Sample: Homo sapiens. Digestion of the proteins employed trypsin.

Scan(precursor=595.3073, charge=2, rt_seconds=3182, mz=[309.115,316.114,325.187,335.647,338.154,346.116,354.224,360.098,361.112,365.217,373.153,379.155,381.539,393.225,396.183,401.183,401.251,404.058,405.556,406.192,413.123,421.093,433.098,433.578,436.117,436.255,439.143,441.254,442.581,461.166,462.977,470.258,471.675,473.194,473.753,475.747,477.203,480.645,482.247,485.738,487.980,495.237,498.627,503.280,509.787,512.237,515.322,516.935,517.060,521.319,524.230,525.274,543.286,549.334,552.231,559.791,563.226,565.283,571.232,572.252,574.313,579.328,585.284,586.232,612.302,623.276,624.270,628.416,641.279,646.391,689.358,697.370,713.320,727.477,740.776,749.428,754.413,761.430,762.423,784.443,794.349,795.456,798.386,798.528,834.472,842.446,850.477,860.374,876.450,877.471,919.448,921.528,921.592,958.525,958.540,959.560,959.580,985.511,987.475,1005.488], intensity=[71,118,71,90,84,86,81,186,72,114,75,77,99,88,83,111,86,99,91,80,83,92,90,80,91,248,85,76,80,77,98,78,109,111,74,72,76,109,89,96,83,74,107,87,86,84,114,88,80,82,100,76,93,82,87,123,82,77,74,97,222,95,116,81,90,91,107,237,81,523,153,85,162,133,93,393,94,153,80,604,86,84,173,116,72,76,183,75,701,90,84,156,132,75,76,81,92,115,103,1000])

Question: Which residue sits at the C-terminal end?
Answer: K = lysine.

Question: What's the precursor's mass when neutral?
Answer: Using (m/z − 1.00728) × 2, the mass is 1188.600 Da.

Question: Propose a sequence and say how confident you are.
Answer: ALEDDPLAAFK
Estimated probability: 99%

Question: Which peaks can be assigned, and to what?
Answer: {"y_3": 365.217, "y_4": 436.255, "y_5": 549.334, "y_10^2+": 559.791, "b_6-H2O": 623.276, "b_6": 641.279, "y_6": 646.391, "y_7": 761.430, "y_8": 876.450, "y_9-H2O": 987.475, "y_9": 1005.488}

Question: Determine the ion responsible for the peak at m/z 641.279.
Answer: That peak, m/z 641.279, is b_6: the first 6 residues (ALEDDP), charge 1+.

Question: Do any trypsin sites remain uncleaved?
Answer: No site was missed.

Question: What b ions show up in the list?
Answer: b6.

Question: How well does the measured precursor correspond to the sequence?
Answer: Error in ppm: -2.2 (calculated m/z 595.3086).